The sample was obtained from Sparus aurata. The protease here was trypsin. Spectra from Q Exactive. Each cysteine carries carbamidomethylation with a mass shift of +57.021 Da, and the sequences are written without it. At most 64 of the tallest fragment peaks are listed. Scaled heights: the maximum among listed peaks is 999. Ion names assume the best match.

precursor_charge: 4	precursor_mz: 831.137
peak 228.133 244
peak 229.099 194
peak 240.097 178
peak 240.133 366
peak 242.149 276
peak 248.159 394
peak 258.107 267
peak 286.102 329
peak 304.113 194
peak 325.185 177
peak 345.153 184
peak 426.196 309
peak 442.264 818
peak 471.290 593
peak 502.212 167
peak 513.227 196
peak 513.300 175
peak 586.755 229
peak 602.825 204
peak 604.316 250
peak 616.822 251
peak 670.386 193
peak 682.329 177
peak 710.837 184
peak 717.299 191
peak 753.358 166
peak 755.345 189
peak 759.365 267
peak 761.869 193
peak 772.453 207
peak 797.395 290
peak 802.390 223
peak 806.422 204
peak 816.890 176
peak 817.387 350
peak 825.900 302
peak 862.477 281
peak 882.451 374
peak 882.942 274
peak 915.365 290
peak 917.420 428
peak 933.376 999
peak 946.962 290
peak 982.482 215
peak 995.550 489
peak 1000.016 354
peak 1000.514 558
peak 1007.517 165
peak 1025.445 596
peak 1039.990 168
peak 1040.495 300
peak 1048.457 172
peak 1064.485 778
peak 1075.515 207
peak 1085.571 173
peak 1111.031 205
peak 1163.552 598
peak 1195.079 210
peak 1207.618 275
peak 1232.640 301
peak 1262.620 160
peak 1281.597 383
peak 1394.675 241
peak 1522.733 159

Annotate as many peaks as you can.
229.099 b2; 240.133 int PAA; 248.159 y2; 258.107 int AAD; 426.196 int PAAAD; 502.212 b4; 717.299 b7; 753.358 y13-NH3++; 761.869 y13++; 806.422 y7; 816.890 y14-H2O++; 817.387 y14-NH3++; 825.900 y14++; 915.365 b9-H2O; 933.376 b9; 946.962 y16++; 982.482 y17++; 1039.990 y18++; 1040.495 y18++ 13C; 1075.515 y19++; 1111.031 y20++; 1195.079 y22++; 1281.597 y11; 1394.675 y12; 1522.733 y13

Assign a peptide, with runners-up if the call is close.
PMLCGGTSEPAAADAEIQQLCDTVKTEAETK [0.99]

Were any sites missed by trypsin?
1 skipped, after K25.

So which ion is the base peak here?
The signal at m/z 933.376 corresponds to b9, namely the first 9 residues (PMLCGGTSE), charge 1+.

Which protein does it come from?
Cystatin-B (LOC115570104, A0A671WCN9), residues 2 to 32.